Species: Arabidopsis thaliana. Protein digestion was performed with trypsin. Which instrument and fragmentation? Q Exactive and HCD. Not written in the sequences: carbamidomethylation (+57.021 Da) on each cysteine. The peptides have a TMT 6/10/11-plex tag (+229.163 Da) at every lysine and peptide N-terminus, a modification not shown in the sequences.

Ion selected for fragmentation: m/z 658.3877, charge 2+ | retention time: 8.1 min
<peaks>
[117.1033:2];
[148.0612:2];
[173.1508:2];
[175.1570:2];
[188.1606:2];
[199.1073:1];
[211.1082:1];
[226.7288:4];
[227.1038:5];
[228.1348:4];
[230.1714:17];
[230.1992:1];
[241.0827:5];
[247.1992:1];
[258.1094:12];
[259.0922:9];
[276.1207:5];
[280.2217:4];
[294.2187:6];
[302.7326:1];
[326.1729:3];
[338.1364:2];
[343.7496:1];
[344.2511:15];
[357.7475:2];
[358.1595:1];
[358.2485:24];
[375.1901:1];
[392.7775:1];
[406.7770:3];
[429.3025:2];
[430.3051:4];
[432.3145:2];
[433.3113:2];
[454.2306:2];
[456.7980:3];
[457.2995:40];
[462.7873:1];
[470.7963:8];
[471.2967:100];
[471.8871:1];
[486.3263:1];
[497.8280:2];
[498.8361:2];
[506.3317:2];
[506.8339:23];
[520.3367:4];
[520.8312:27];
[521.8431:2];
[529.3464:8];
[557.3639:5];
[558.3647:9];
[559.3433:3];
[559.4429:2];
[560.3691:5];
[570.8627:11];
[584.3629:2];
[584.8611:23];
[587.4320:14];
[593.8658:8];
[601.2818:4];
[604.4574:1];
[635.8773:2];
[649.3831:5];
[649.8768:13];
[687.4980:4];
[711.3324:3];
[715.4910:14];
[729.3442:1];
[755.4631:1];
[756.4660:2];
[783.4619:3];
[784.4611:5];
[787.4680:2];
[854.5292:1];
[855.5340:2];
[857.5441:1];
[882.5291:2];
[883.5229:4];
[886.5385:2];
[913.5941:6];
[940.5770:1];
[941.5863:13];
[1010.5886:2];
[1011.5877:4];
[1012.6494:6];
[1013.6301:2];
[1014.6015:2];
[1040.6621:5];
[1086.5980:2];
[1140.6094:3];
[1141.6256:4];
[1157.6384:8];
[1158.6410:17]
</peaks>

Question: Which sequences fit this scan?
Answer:
#1 KQPEVQE: 99%

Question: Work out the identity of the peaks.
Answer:
ion	m/z
y1	148.0612
y2	276.1207
y3	375.1901
y5	601.2818
y6	729.3442
b1	587.4320
b2	715.4910
b4	941.5863
b4++	471.2967
b5	1040.6621
b5++	520.8312
b6++	584.8611
y2-H2O	258.1094
y2-NH3	259.0922
y3-NH3	358.1595
y6-H2O	711.3324
b4-NH3++	462.7873
a2	687.4980
a4	913.5941
a5	1012.6494
precursor-H2O++	649.3831
precursor-NH3++	649.8768
internal PE-CO	199.1073
internal PE	227.1038
internal VQ	228.1348
internal PEV	326.1729
internal QPEV	454.2306
cleaved tag	230.1714

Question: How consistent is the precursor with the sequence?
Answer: Theoretical m/z = 658.3847, thus error = +4.5 ppm.

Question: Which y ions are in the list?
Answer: y1, y2, y3, y5 and y6.

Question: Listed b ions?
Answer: b1, b2, b4, b5 and b6.

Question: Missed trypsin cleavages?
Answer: 1; cleavage was missed after K1.